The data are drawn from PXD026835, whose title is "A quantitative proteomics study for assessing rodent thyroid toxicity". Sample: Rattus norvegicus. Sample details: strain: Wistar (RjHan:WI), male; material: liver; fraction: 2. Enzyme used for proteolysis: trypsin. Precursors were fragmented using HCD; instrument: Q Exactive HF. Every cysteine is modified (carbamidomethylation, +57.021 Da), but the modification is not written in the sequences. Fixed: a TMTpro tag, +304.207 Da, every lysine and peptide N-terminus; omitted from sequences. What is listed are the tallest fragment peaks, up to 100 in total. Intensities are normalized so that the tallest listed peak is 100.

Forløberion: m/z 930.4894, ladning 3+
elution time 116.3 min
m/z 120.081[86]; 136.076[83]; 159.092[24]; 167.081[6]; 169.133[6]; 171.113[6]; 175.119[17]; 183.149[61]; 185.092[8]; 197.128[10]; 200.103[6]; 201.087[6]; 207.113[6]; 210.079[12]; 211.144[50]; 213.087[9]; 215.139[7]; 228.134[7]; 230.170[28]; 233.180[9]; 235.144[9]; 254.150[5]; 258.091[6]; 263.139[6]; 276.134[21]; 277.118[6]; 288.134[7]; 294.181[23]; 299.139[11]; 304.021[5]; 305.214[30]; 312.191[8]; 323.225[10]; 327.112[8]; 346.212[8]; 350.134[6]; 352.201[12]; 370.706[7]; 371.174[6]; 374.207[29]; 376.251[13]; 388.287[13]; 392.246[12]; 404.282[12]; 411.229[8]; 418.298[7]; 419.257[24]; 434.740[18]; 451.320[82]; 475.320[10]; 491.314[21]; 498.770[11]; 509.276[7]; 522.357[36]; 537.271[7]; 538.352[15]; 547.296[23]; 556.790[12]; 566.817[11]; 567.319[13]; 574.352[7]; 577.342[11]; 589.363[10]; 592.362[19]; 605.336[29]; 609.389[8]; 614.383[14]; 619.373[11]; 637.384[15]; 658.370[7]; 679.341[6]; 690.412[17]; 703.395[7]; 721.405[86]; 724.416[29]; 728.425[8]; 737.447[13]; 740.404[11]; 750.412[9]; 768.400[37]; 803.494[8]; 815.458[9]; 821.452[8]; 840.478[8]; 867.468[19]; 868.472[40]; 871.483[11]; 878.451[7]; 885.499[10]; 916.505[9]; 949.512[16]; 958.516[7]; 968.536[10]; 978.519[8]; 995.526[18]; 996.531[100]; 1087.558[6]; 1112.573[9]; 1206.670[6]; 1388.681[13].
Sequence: SVTEFQPLYYVAESFSDAK
Probability: 99%
Other contenders: none in contention
Theoretical neutral mass: 2788.4457 Da; Bonds covered: 14 of 18; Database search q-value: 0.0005; Organism: Rattus norvegicus; Neutral mass: 2788.446 Da; Termini: one end was not made by the enzyme
Annotated peaks:
* 996.531 = b(6)
* 120.081 = F immonium
* 721.405 = b(4)
* 136.076 = Y immonium
* 451.320 = y(1)
* 868.472 = b(5)
* 522.357 = y(2)
* 305.214 = tag ion
* 724.416 = y(4)
* 374.207 = int PLY
* 491.314 = b(2)
* 592.362 = b(3)
* 637.384 = y(3)
* 392.246 = b(1)
* 871.483 = y(5)
* 619.373 = y(3)-H2O
* 968.536 = a(6)
* 840.478 = a(5)
* 978.519 = b(6)-H2O
* 574.352 = b(3)-H2O
* 537.271 = int PLYY
* 958.516 = y(6)
* 703.395 = b(4)-H2O
* 350.134 = int FSD
* 1206.670 = b(8)
* 1087.558 = y(7)